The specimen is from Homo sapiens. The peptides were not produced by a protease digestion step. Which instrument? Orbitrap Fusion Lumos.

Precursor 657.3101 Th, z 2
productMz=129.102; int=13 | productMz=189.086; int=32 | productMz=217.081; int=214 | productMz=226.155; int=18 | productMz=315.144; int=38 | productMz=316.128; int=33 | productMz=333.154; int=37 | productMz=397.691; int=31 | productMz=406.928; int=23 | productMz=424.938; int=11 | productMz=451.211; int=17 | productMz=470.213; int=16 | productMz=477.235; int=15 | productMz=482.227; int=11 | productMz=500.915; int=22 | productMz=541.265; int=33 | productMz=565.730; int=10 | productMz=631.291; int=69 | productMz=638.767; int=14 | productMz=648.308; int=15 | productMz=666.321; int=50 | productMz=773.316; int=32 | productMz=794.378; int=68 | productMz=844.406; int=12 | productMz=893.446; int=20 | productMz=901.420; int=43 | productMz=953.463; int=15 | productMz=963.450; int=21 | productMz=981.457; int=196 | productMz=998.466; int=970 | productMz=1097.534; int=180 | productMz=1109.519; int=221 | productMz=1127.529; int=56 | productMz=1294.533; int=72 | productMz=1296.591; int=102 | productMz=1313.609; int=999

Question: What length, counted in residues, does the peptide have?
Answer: 11 residues long.

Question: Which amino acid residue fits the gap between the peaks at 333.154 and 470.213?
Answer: Spacing 137.059 -> histidine (H), residue mass 137.059.

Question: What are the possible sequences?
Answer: SEVPKDSTHQW
ID confidence: 99%

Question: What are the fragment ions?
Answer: 1313.609 -> precursor | 998.466 -> y(8) | 1109.519 -> b(10) | 217.081 -> b(2) | 981.457 -> b(9) | 1097.534 -> y(9) | 666.321 -> int(PKDSTH) | 901.420 -> y(7) | 315.144 -> y(2)-H2O | 333.154 -> y(2) | 316.128 -> y(2)-NH3 | 189.086 -> a(2) | 773.316 -> y(6) | 963.450 -> b(9)-H2O | 226.155 -> int(PK) | 451.211 -> y(7)++ | 470.213 -> y(3) | 648.308 -> precursor-H2O++ | 953.463 -> a(9) | 844.406 -> b(8) | 482.227 -> b(9)-H2O++

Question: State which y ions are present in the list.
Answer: y2, y3, y6, y7, y8 and y9.